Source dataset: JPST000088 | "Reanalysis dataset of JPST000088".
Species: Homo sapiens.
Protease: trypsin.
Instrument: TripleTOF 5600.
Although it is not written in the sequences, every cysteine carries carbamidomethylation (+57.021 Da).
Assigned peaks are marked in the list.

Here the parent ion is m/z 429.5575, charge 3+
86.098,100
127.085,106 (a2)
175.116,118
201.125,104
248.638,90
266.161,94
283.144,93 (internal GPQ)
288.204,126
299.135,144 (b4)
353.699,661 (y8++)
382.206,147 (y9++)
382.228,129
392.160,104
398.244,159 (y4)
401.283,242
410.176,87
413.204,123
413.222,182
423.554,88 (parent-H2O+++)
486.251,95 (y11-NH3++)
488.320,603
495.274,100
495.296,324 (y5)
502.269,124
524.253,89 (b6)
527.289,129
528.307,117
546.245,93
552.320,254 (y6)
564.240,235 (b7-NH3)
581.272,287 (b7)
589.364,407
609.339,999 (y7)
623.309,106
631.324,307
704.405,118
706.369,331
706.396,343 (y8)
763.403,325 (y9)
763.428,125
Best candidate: GPSGPQGPGGPPGPK 0.90
Elemental formula: C56H87N17O18
Monoisotopic mass: 1285.6415 Da
Matched intensity: 52%
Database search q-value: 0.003
Species: Homo sapiens
Neutral mass: 1285.651 Da